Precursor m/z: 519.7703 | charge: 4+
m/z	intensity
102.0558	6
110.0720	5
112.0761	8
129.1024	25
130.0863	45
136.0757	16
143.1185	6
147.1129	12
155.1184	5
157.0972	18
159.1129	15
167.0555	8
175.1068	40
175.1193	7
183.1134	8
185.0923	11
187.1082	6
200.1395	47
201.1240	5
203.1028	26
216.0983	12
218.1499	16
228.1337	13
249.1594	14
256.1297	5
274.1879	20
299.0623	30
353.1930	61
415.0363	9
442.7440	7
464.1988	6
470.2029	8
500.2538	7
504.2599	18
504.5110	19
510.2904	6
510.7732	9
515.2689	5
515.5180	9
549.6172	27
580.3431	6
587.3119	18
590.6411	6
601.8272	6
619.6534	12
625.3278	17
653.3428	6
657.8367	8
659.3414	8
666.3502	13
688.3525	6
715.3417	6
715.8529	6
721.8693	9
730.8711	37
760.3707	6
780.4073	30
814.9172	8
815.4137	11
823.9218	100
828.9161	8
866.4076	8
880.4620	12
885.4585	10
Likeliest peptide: TTNLSVEEQKEKERGEAK (confident, 99%)
Modified residues: none | Error: +1.3 ppm | Explained intensity: 60% | From protein: Polypeptide N-acetylgalactosaminyltransferase 3 (GALNT3, Q14435) | Protein positions: 130-147 | Observed mass: 2075.052 Da
Identified fragments: [(147.11, "y1"), (218.15, "y2"), (601.83, "y10²⁺"), (666.35, "y11²⁺"), (730.87, "y12²⁺"), (780.41, "y13²⁺"), (823.92, "y14²⁺"), (549.62, "y14³⁺"), (880.46, "y15²⁺"), (587.31, "y15³⁺"), (625.33, "y16³⁺"), (203.10, "b2"), (129.10, "y1-H2O"), (130.09, "y1-NH3"), (200.14, "y2-H2O"), (201.12, "y2-NH3"), (657.84, "y11-NH3²⁺"), (721.87, "y12-H2O²⁺"), (814.92, "y14-H2O²⁺"), (815.41, "y14-NH3²⁺"), (185.09, "b2-H2O"), (175.11, "a2"), (515.27, "precursor-H2O⁴⁺"), (515.52, "precursor-NH3⁴⁺"), (159.11, "int SV-CO"), (187.11, "int SV"), (216.10, "int TN"), (228.13, "int NL"), (102.06, "E immonium")]

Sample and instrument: Sample organism: Homo sapiens. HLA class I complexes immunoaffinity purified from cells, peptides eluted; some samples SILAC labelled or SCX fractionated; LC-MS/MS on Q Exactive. Experimental condition: strain: HCC1143; material: cells; extract: HLA class I bound peptides (immunoprecipitation); method: Q Exactive. MS/MS fragmentation: HCD.